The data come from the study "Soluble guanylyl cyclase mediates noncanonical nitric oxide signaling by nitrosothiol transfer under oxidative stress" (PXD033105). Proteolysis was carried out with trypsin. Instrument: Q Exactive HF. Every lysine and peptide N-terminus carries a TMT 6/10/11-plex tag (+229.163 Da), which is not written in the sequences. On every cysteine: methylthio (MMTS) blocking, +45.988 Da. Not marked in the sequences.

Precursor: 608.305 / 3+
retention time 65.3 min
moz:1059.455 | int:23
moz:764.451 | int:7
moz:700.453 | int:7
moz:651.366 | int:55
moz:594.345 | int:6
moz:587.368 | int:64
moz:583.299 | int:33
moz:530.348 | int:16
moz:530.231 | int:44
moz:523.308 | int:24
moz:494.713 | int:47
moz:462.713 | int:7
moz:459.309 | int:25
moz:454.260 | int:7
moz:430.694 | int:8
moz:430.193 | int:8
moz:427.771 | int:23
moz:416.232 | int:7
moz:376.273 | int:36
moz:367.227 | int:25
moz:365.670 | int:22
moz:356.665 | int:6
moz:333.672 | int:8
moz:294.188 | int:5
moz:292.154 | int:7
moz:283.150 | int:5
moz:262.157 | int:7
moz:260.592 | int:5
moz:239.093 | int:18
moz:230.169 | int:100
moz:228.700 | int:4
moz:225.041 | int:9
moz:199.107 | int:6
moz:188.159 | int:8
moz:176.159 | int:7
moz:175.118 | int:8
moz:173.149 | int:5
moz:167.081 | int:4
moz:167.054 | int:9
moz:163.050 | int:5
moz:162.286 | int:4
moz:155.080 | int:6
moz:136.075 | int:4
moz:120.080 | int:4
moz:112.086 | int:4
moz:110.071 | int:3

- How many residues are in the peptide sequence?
  Its length is 12 residues.

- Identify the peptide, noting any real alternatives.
  HSEM[Oxidation]EEAIGAM[Oxidation]K 99%

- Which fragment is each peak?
  376.273 → y1 +K
523.308 → y2 +M[Oxidation]
262.157 → y2^2+
594.345 → y3 +A
651.366 → y4 +G
764.451 → y5 +I
367.227 → b1 +H
454.260 → b2 +S
583.299 → b3 +E
292.154 → b3^2+
365.670 → b4^2+ +M[Oxidation]
430.193 → b5^2+ +E
494.713 → b6^2+ +E
1059.455 → b7 +A
530.231 → b7^2+
459.309 → y2-CH4SO
530.348 → y3-CH4SO
587.368 → y4-CH4SO
700.453 → y5-CH4SO
283.150 → b3-H2O^2+
356.665 → b4-H2O^2+
110.071 → immonium H
230.169 → tag ion
430.694 → b5^2+ iso1

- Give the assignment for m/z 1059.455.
  Ion b7 is the peak at m/z 1059.455: the first 7 residues (HSEMEEA), charge 1+.

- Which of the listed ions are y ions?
  y1, y2, y3, y4 and y5.

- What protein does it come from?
  Serine/threonine-protein kinase MRCK beta (Cdc42bpb, Q7TT49, Rattus norvegicus), residues 748 to 759.